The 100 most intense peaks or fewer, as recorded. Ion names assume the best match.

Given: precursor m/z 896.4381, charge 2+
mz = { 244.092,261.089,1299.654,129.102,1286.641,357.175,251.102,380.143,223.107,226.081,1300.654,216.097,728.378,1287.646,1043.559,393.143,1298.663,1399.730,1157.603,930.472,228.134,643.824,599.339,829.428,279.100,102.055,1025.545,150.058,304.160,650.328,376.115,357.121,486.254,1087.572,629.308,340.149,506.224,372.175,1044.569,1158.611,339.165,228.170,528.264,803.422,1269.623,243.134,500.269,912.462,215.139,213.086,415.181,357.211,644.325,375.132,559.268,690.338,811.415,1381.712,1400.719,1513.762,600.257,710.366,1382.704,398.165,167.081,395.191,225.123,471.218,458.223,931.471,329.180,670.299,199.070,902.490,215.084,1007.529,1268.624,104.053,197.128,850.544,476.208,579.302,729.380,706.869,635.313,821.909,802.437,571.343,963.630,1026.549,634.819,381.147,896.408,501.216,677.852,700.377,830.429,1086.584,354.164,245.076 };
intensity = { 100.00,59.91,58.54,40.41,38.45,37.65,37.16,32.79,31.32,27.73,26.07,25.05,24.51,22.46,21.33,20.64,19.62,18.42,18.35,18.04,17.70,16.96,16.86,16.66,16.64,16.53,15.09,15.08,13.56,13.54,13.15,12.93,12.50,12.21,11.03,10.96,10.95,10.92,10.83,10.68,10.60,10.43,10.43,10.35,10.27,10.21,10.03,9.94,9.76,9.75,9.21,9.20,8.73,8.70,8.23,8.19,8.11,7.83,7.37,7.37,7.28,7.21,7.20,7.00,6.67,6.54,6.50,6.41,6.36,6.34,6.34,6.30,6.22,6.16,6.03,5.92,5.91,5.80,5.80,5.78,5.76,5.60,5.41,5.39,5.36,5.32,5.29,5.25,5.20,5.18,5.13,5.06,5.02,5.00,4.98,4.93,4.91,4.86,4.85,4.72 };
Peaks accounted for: 261.089 y(2)-H2O, 1286.641 b(11), 357.175 int. LNE, 728.378 b(6), 1287.646 b(11) M+1, 1043.559 b(9), 393.143 y(3), 1399.730 b(12), 1157.603 b(10), 930.472 b(8), 643.824 b(11)²⁺, 599.339 b(5), 829.428 b(7), 279.100 y(2), 102.055 Imm-E, 1025.545 b(9)-H2O, 150.058 y(1), 376.115 y(3)-NH3, 486.254 b(4), 506.224 y(4), 372.175 int. EEL, 1044.569 b(9) M+1, 1158.611 b(10) M+1, 339.165 int. LNE-H2O, 228.170 b(2), 1269.623 b(11)-NH3, 500.269 int. KEEL, 912.462 b(8)-H2O, 357.211 b(3), 644.325 b(11)²⁺ M+1, 375.132 y(3)-H2O, 811.415 b(7)-H2O, 1381.712 b(12)-H2O, 1513.762 b(13), 710.366 b(6)-H2O, 1382.704 b(12)-H2O M+1, 471.218 int. NELN, 458.223 int. TLNE, 931.471 b(8) M+1, 329.180 int. TLN, 1268.624 b(11)-H2O, 104.053 Imm-M, 579.302 b(10)²⁺, 729.380 b(6) M+1, 635.313 b(11)-NH3²⁺, 821.909 b(14)²⁺, 571.343 a(5), 1026.549 b(9)-H2O M+1, 634.819 b(11)-H2O²⁺, 501.216 int. EELE, 830.429 b(7) M+1, 354.164 int. EEL-H2O
Match: VKEELETTLNELNEM (99%)
Elemental formula: C75H126N18O30S; Error: +0.5 ppm; Intensity explained: 49%; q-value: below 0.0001; From protein: Tropomyosin-like (LOC116303629, A0A6P8IPS3); Observed mass: 1790.862 Da; Residues whose order the peaks leave open: V1-K2

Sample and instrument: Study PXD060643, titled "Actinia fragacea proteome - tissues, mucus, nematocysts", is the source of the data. Species: Actinia fragacea. Recorded for this sample: material: nematocysts; extract: SDT buffer protein extract, trypsin digest. The proteins were cleaved with trypsin. What were the spectra measured on? Q Exactive HF.